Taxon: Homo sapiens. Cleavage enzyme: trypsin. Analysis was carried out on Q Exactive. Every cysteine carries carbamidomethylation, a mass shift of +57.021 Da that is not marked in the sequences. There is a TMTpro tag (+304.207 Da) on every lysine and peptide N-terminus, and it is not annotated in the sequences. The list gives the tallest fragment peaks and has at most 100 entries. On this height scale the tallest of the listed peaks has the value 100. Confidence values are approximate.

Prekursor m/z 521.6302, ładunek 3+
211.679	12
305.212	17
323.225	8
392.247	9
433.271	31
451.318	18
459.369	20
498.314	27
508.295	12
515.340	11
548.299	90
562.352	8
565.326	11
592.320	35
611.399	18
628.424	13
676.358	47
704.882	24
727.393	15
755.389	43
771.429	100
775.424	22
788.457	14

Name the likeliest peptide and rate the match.
QDQVCIARLR
Confidence in the match: confident, 99%

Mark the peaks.
515.340 [y4] | 628.424 [y5] | 788.457 [y6] | 508.295 [y8^2+] | 433.271 [b1] | 548.299 [b2] | 676.358 [b3] | 775.424 [b4] | 498.314 [y4-17] | 611.399 [y5-17] | 771.429 [y6-17] | 305.212 [cleaved tag]

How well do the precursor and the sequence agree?
Expected m/z 521.6301; deviation +0.3 ppm.

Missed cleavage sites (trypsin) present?
1, on the C-terminal side of R8.

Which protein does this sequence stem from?
Eukaryotic peptide chain release factor GTP-binding subunit ERF3B (GSPT2, Q8IYD1), residues 578 to 587 (not unique: other genes encoding it, 1).

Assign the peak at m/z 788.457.
m/z 788.457 is assigned as y6, that is, the last 6 residues (CIARLR), charge 1+.